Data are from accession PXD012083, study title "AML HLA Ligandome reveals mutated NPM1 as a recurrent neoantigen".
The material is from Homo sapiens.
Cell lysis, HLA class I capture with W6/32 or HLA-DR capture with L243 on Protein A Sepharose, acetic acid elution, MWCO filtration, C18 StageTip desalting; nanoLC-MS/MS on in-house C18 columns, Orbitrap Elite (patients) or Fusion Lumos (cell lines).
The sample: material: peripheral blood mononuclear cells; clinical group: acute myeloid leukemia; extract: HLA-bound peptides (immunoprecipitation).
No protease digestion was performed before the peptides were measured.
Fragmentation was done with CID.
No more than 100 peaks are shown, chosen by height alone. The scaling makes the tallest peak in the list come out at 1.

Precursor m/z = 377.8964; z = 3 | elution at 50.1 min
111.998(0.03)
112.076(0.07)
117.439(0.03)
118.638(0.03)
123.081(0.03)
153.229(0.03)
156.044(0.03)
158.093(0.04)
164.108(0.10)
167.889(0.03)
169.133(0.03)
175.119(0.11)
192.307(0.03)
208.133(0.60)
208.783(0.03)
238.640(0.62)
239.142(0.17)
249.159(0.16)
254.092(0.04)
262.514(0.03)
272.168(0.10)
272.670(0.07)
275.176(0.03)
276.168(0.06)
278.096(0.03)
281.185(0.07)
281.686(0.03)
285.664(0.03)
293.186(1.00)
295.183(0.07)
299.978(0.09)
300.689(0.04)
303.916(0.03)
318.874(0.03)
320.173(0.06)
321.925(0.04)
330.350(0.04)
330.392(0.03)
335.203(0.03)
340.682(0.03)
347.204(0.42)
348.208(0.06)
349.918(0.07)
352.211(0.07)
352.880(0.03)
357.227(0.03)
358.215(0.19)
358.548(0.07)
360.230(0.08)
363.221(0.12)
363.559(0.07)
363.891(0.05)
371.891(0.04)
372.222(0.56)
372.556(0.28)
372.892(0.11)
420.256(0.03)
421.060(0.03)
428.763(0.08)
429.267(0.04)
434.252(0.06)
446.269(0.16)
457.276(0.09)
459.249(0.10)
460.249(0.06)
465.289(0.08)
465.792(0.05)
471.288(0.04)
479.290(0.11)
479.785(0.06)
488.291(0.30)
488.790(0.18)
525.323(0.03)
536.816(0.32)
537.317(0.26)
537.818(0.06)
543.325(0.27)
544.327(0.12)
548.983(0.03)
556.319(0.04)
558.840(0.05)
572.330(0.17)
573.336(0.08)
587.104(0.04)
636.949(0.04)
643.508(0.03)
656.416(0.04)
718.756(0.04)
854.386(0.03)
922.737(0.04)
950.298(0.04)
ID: RYRLPVATR (confident)
Modified residues: none | Chemical formula: C50H86N18O12 | Monoisotopic mass: 1130.6673 Da | Intensity explained: 47% | Bonds covered: 8 of 8 | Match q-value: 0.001 | Protein match: TRPM8 channel-associated factor 1 (TCAF1, Q9Y4C2) | Species: Homo sapiens | Observed mass: 1130.667 Da | Order taken from the database: none
Fragment annotation: 158.093 [y1-NH3], 175.119 [y1], 238.640 [b3 2+], 239.142 [b3 2+ iso1], 272.168 [y5 2+], 276.168 [y2], 295.183 [b4 2+], 320.173 [b2], 347.204 [y3], 348.208 [y3 iso1], 371.891 [prec-H2O 3+], 372.222 [prec-NH3 3+], 372.556 [prec-NH3 3+ iso1], 372.892 [prec-NH3 3+ iso2], 420.256 [b7-NH3 2+], 428.763 [b7 2+], 429.267 [b7 2+ iso1], 446.269 [y4], 459.249 [b3-NH3], 460.249 [b3-NH3 iso1], 479.290 [b8 2+], 479.785 [y8-NH3 2+], 488.291 [y8 2+], 488.790 [y8 2+ iso1], 525.323 [y5-H2O], 543.325 [y5], 544.327 [y5 iso1], 572.330 [b4-NH3], 573.336 [b4-NH3 iso1], 656.416 [y6]